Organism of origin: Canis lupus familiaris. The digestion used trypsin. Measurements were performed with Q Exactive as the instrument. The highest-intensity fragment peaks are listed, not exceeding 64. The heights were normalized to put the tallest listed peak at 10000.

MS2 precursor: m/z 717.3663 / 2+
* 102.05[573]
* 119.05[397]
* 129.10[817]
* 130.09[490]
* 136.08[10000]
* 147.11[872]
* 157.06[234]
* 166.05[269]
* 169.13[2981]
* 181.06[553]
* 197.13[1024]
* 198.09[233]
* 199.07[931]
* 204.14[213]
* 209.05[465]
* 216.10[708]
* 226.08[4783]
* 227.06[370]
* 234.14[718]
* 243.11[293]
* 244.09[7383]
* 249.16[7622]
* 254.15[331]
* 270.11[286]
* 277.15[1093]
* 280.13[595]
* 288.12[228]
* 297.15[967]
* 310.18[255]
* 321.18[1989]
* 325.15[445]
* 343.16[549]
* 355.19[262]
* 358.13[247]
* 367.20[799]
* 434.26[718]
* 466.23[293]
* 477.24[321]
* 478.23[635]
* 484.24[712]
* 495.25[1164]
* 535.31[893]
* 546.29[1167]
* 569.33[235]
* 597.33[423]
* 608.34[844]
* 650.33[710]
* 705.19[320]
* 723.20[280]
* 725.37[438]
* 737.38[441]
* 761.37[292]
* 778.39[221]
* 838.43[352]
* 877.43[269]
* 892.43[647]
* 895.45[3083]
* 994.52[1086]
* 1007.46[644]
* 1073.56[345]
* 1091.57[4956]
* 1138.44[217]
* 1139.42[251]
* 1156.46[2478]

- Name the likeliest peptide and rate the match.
    ENVPVGTEIQGYK [near certain]

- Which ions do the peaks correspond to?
  102.05 = a1, 129.10 = y1-H2O, 130.09 = y1-NH3, 136.08 = Imm-Y, 147.11 = y1, 169.13 = int(VP-CO), 197.13 = int(VP), 216.10 = a2, 226.08 = b2-H2O, 227.06 = b2-NH3, 244.09 = b2, 254.15 = int(PVG), 270.11 = int(GTE-H2O), 288.12 = int(GTE), 310.18 = y2, 325.15 = b3-H2O, 343.16 = b3, 355.19 = int(PVGT), 367.20 = y3, 477.24 = y4-H2O, 478.23 = y4-NH3, 484.24 = int(PVGTE), 495.25 = y4, 546.29 = y10(2+), 597.33 = int(PVGTEI), 608.34 = y5, 737.38 = y6, 838.43 = y7, 877.43 = y8-H2O, 895.45 = y8, 994.52 = y9, 1073.56 = y10-H2O, 1091.57 = y10

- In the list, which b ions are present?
  b2 and b3.

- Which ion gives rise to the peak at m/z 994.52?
  The peak at m/z 994.52 belongs to y9, i.e. the last 9 residues (VGTEIQGYK), charge 1+.